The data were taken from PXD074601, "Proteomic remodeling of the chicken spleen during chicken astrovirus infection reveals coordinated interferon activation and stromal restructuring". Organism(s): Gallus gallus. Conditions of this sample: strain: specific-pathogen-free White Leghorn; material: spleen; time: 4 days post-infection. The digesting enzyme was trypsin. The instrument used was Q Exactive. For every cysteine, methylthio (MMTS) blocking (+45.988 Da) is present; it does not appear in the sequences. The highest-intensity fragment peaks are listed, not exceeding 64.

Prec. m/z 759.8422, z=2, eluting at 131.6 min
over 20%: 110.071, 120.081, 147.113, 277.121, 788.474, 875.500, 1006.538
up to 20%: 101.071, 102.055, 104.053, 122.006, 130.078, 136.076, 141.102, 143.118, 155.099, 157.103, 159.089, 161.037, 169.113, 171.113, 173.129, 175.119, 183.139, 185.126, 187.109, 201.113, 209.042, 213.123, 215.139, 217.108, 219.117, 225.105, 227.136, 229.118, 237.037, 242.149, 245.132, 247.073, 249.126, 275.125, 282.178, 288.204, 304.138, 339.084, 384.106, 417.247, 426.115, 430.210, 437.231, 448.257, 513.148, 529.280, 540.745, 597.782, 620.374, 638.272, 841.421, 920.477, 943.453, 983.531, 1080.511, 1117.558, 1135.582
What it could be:
1. SCFEMSPAGGFVLK: almost certain
Mods: only the fixed ones; Formula: C67H103N15O19S3; Precursor error: -1.2 ppm; Share of listed intensity explained: 40%; Bonds covered: 7 of 13; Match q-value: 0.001; Protein match: NAD(P)H dehydrogenase [quinone] 1 (NQO1, A0A8V0Y1T0); Order not fixed by the main ion series: S1-C2, P7-A8, G9-L13
Labelled peaks:
- imm E, 102.055
- imm M, 104.053
- imm F, 120.081
- y1, 147.113
- a2, 209.042
- b2, 237.037
- b3, 384.106
- internal CFE, 426.115
- internal PAGGF, 430.210
- b4, 513.148
- internal PAGGFV, 529.280
- y6, 620.374
- y8, 788.474
- y9, 875.500
- y10, 1006.538
- y11, 1135.582